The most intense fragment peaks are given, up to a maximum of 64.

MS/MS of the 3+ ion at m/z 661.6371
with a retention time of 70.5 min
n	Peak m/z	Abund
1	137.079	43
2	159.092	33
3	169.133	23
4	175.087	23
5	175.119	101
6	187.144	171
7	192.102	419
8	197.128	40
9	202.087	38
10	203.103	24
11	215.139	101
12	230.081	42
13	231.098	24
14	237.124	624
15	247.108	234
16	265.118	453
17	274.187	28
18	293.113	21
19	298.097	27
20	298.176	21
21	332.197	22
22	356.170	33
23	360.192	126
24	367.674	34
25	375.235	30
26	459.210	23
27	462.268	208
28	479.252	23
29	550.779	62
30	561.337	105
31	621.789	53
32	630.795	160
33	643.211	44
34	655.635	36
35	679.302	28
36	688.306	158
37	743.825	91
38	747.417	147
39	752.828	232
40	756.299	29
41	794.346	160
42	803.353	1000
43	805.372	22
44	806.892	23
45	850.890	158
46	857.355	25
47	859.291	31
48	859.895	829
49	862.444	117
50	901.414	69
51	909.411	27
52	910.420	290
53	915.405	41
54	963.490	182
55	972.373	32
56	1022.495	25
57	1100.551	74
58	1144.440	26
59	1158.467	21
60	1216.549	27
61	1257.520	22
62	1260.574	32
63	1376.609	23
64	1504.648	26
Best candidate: YTITEDC[Carbamidomethyl]HTDWVSTVR, 99%
Mods: carbamidomethylation on C7
Calculated mass: 1981.8840 Da
Precursor error: +2.8 ppm
Bond coverage: 15 of 15
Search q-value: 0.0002
Taxon: Pristionchus pacificus
Precursor neutral mass: 1981.889 Da
Order not fixed by the main ion series: none
Identified fragments: 175.119: y1, 274.187: y2, 375.235: y3, 462.268: y4, 561.337: y5, 747.417: y6, 862.444: y7, 963.490: y8, 1100.551: y9, 550.779: y9++, 1260.574: y10, 630.795: y10++, 688.306: y11++, 1504.648: y12, 752.828: y12++, 803.353: y13++, 859.895: y14++, 910.420: y15++, 265.118: b2, 479.252: b4, 621.789: y10-H2O++, 679.302: y11-H2O++, 743.825: y12-H2O++, 794.346: y13-H2O++, 850.890: y14-H2O++, 901.414: y15-H2O++, 247.108: b2-H2O, 360.192: b3-H2O, 237.124: a2, 655.635: precursor-H2O+++, 187.144: int(TI-CO), 197.128: int(TI-H2O), 203.103: int(TE-CO), 215.139: int(TI), 231.098: int(TE), 298.097: int(C[Carbamidomethyl]H), 459.210: int(ITED), 159.092: W immonium

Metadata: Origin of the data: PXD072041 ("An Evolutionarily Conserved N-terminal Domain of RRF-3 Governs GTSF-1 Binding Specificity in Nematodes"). The study's record names Caenorhabditis briggsae and Pristionchus pacificus. The sample: material: whole animals (gravid adults); genotype: wild type; treatment: IgG control (rabbit IgG); time: adult; extract: immunoprecipitation. Digestion enzyme: trypsin. Tandem mass spectra were obtained on Q Exactive Plus by means of HCD fragmentation.